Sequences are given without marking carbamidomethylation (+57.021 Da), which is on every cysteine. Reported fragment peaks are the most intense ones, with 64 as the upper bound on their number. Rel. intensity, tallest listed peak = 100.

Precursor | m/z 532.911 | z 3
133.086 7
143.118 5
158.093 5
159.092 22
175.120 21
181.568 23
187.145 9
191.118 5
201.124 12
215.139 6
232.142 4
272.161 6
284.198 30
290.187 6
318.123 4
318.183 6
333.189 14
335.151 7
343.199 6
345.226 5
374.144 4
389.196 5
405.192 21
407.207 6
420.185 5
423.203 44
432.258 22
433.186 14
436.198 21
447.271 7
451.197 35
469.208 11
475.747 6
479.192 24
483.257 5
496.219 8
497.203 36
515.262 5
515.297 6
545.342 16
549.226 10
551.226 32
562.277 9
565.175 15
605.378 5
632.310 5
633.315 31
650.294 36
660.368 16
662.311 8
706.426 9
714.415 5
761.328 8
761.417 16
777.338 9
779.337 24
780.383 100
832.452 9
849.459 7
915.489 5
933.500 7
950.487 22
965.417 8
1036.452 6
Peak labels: 175.120 [y1 +R], 335.151 [y2 +C], 436.198 [y3 +T], 551.226 [y4 +D], 650.294 [y5 +V], 779.337 [y6 +E], 965.417 [y7 +W], 1036.452 [y8 +A], 632.310 [b6], 158.093 [y1-17], 318.123 [y2-17], 761.328 [y6-18], 343.199 [int ATK(+42.01)], 143.118 [Imm-K(ac)], 159.092 [Imm-W]
Likeliest peptide: MSATK(+42.01)AWEVDTCR
Confidence: probable, 95%
Also possible: n/a
Modifications: acetylation on K5; Molecular formula: C66H105N19O23S2; Intensity explained: 23%; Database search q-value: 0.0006; Taxon: Saccharomyces cerevisiae; Order not fixed by the main ion series: M1-K5

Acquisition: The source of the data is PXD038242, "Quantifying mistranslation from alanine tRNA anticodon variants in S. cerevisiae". This sample is of Saccharomyces cerevisiae origin. Conditions of this sample: material: cells; medium: medium lacking leucine and uracil. Digestion protease: trypsin. Tandem mass spectra were obtained on Orbitrap Eclipse by means of HCD fragmentation.